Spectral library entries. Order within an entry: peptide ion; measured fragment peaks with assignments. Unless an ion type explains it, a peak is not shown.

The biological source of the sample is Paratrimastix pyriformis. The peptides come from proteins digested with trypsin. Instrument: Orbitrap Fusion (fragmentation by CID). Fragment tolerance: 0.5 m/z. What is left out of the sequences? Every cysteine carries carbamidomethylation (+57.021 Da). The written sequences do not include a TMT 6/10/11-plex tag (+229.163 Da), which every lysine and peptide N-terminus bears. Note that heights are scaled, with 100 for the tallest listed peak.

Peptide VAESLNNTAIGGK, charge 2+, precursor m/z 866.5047
301.40 5 a1
329.37 16 b1
376.32 5 y1
400.30 13 b2
433.25 7 y2
490.35 61 y3
501.27 5 a3
529.31 27 b3
603.46 27 y4
616.11 10 b4
674.45 18 y5
711.40 9 b5-H2O
729.34 18 b5
775.54 20 y6
843.56 19 b6
857.88 100 prec-H2O^2+
889.52 13 y7
957.57 16 b7
1003.58 28 y8
1058.63 14 b8
1111.69 5 b9-H2O
1116.78 12 y9
1129.82 29 b9
1203.83 35 y10
1242.87 39 b10
1299.90 9 b11
1332.90 13 y11
1356.91 6 b12
1403.93 33 y12
Reliability: 99%

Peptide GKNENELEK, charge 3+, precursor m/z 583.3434
376.32 22 y1
379.95 14 b3^2+
444.31 34 b4^2+
501.32 26 b5^2+
505.31 17 y2
565.81 64 b6^2+
577.55 100 prec-H2O^3+
618.37 25 y3
622.39 21 b7^2+
686.93 32 b8^2+
731.35 5 y8^2+
861.52 17 y5
Reliability: 99%

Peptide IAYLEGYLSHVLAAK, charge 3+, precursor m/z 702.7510
376.32 16 y1
434.49 6 y6^2+
447.29 28 y2
448.27 8 y2 iso1
518.36 44 y3
519.31 13 y3 iso1
577.29 6 b3
631.39 77 y4
632.41 34 y4 iso1
644.55 6 y10^2+
680.18 50 b10-H2O^2+
689.14 48 b10^2+
690.41 5 b4
730.43 24 y5
731.51 9 y5 iso1
738.72 100 b11^2+
795.37 58 b12^2+
830.79 43 b13^2+
866.26 16 b14^2+
867.53 7 y6
876.52 8 b6
877.54 4 b6 iso1
1039.66 7 b7
1239.74 11 b9
1240.83 10 b9 iso1
Reliability: 99%